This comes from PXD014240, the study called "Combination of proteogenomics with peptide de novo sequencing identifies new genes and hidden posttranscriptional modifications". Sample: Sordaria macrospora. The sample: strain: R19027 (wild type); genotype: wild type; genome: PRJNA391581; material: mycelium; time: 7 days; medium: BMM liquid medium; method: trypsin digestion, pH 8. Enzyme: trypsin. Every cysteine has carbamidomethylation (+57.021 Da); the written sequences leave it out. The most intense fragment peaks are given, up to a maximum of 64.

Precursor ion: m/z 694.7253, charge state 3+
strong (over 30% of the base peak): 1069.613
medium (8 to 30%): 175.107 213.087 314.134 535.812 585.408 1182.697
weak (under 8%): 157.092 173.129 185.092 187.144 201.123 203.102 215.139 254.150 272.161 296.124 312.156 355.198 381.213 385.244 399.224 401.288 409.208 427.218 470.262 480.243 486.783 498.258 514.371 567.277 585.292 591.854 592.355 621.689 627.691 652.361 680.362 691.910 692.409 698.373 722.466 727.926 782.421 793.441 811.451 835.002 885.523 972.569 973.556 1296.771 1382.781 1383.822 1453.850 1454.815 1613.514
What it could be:
* TTPDTLASLLPSYHALIIR 0.99
Modified residues: none
Chemical formula: C95H156N24O28
Theoretical neutral mass: 2081.1521 Da
Precursor error: +1.0 ppm
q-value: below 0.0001
Protein: D-3-phosphoglycerate dehydrogenase (SMACR_03452, A0A8S8ZXM4)
Protein positions: 79-97
Measured neutral mass: 2081.154 Da
Identified fragments:
y3 401.288
y4 514.371
y5 585.408
y6 722.466
y7 885.523
y8 972.569
y8(2+) 486.783
y9 1069.613
y10 1182.697
y10(2+) 591.854
y12(2+) 691.910
y13 1453.850
b2 203.102
b2-H2O 185.092
a2 175.107
a3 272.161
int(SL-CO) 173.129
int(TL-CO) 187.144
int(SL) 201.123
int(PD) 213.087
int(TL) 215.139
int(TPD-H2O) 296.124
int(TPD) 314.134
int(LASL) 385.244
int(PDTL) 427.218
int(PDTLA) 498.258